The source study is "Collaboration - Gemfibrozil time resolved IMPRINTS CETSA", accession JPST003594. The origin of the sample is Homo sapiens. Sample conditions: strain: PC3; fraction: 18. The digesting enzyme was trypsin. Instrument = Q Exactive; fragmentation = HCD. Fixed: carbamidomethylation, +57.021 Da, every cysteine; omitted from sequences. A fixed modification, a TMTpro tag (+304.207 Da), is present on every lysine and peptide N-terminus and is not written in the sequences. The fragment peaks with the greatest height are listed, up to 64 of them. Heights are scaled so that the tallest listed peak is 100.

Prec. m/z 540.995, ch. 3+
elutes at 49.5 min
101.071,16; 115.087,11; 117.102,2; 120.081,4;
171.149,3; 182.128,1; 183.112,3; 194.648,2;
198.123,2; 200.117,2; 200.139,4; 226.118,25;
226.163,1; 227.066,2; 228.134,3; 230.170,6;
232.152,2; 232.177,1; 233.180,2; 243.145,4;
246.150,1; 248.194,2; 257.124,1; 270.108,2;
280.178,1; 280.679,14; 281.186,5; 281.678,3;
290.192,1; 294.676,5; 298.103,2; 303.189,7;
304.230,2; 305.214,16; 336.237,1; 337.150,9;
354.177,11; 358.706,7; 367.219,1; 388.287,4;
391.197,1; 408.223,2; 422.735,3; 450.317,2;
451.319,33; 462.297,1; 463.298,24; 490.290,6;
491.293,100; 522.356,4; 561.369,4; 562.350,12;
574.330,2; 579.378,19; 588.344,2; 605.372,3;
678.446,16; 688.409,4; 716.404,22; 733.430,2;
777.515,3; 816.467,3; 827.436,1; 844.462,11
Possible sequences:
  WPQQVVQK	99%
Monoisotopic mass: 1619.9645 Da
Explained intensity: 72%
Cleavages seen: 7 of 7
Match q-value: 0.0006
Order not fixed by the main ion series: none
Marked peaks: b1 = 491.29; y1 = 451.32; internal PQ = 226.12; a1 = 463.30; b3 = 716.40; y2 = 579.38; tag ion = 305.21; immonium Q = 101.07; y3 = 678.45; y2-NH3 = 562.35; internal PQQ = 354.18; b4 = 844.46; internal QV-CO = 200.14; y2-H2O = 561.37; a3 = 688.41; y2-NH3++ = 281.68; y4 = 777.52; internal QV = 228.13; a4 = 816.47; internal PQ-CO = 198.12; b2 = 588.34; y1++ = 226.16; b4-NH3 = 827.44; y2++ = 290.19; internal QQ = 257.12